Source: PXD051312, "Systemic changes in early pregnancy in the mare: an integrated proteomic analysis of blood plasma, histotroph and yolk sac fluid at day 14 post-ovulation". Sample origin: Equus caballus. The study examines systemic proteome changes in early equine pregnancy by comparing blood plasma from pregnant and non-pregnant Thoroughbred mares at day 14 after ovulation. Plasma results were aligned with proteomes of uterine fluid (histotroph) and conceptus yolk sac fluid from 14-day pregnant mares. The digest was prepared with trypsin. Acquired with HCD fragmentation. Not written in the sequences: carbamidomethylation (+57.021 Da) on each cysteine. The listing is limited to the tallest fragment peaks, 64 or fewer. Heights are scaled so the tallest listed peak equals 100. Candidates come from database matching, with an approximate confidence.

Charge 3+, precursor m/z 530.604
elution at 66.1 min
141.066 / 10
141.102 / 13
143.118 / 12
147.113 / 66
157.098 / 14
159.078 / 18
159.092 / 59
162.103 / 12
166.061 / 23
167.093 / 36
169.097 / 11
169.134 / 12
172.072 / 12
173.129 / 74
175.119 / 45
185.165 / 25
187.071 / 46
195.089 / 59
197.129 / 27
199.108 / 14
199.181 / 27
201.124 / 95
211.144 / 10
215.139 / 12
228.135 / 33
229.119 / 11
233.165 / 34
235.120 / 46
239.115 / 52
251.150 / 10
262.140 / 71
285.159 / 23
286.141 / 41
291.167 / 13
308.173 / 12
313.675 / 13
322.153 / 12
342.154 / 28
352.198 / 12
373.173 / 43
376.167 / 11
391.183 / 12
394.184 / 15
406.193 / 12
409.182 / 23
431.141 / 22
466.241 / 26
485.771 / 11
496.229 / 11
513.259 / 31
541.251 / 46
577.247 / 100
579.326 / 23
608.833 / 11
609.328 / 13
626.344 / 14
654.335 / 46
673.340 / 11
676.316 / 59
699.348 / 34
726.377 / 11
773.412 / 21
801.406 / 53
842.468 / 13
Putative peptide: AQGHFLFIVGEEDK - secure
Modified residues: none
Matched intensity: 40%
Bonds covered: 9 of 13
Protein match: Bile acid-CoA:amino acid N-acyltransferase (BAAT, F7CVD9)
Position in protein: 365-378
Species: Equus caballus
Stretches of unproven order: A1-H4, G10-E11
Peak assignments:
y1: 147.113
b3-H2O: 239.115
y2: 262.140
internal VGE: 286.141
internal GHF: 342.154
y3-H2O: 373.173
y3: 391.183
b4: 394.184
internal GEED: 431.141
a5: 513.259
b5: 541.251
y5: 577.247
a6: 626.344
b6: 654.335
y6: 676.316
a7: 773.412
b7: 801.406